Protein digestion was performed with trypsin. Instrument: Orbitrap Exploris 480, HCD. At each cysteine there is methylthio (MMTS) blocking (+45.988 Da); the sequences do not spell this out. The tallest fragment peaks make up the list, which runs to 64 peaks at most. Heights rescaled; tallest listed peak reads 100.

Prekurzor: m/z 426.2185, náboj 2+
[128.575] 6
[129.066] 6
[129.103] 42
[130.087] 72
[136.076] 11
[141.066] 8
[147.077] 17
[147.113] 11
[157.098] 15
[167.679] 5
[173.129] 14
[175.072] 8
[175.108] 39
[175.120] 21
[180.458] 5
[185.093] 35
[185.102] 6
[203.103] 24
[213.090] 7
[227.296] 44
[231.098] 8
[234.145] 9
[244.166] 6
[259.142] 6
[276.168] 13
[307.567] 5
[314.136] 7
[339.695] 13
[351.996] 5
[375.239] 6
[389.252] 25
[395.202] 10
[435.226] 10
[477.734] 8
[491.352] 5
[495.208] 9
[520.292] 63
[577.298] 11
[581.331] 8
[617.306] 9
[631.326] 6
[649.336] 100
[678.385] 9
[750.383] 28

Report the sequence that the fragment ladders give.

For precursor m/z 426.2185 and charge 2+: neutral mass 850.422 Da.

From a start of water plus a proton (19.018), the y ions read from the C-terminal end:
y1 175.120: +156.102 = R
y2 276.168: +101.048 = T
y3 389.252: +113.084 = L/I
y4 520.292: +131.040 = M
y5 649.336: +129.044 = E
y6 750.383: +101.047 = T
MH+ minus the last y ion: 101.05 = T

The peptide matched here is TTEMITR; its mass is calculated as 850.422 Da. Telling L from I takes more than these masses.

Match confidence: high
Annotated peaks: 175.11 is a2, 175.12 is y1, 185.09 is b2-H2O, 203.10 is b2, 213.09 is int TE-H2O, 231.10 is int TE, 259.14 is y2-NH3, 276.17 is y2, 314.14 is b3-H2O, 389.25 is y3, 520.29 is y4, 631.33 is y5-H2O, 649.34 is y5, 750.38 is y6